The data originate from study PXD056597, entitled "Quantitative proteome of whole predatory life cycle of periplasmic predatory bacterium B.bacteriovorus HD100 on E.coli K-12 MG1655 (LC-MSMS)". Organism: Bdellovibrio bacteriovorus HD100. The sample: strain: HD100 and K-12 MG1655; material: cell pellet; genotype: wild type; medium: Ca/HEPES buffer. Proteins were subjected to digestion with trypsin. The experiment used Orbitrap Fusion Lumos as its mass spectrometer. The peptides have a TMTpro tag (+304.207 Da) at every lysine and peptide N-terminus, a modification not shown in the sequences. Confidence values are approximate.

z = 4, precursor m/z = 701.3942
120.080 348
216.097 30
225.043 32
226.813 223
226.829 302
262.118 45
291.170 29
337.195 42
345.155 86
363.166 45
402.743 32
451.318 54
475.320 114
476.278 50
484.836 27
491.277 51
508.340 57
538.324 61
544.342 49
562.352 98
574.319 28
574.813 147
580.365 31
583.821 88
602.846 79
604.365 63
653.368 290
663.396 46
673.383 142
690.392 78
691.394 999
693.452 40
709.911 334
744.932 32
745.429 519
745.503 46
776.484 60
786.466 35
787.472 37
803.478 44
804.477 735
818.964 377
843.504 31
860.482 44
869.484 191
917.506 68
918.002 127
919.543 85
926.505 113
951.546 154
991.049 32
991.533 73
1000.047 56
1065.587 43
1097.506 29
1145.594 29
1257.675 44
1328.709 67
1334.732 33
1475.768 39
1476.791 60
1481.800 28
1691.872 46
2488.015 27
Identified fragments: y1+ +K = 451.32; y2+ +E = 580.37; y3+ +L = 693.45; y5+ +PE = 919.54; y6++ +R = 538.32; y7++ +E = 602.85; y8++ +T = 653.37; y9++ +L = 709.91; y10++ +A = 745.43; y11++ +F = 818.96; y12++ +T = 869.48; y13++ +N = 926.51; y14++ +F = 1000.05; b2+ +GL = 475.32; b3+ +S = 562.35; b4+ +E = 691.39; b5+ +I = 804.48; b6+ +F = 951.55; b7+ +N = 1065.59; b15++ = 991.05; y4-H2O++ = 402.74; y12-H2O++ = 860.48; y13-H2O++ = 917.51; y13-NH3++ = 918.00; y14-NH3++ = 991.53; b3-H2O+ = 544.34; b4-H2O+ = 673.38; b5-H2O+ = 786.47; a4+ = 663.40; a5+ = 776.48; internal NT = 216.10; internal FN = 262.12; internal FNT-H2O = 345.16; internal FNT = 363.17; immonium F = 120.08
First choice: GLSEIFNTFALTERPELEK
Conf.: 0.99
Molecular formula: C115[13C]14H206N26[15N]4O38 | Theoretical neutral mass: 2801.5460 Da | From protein: TolQ protein (tolQ, Q6MQI9) | Position in protein: 94-112 | Protein's organism: Bdellovibrio bacteriovorus | Measured neutral mass: 2801.548 Da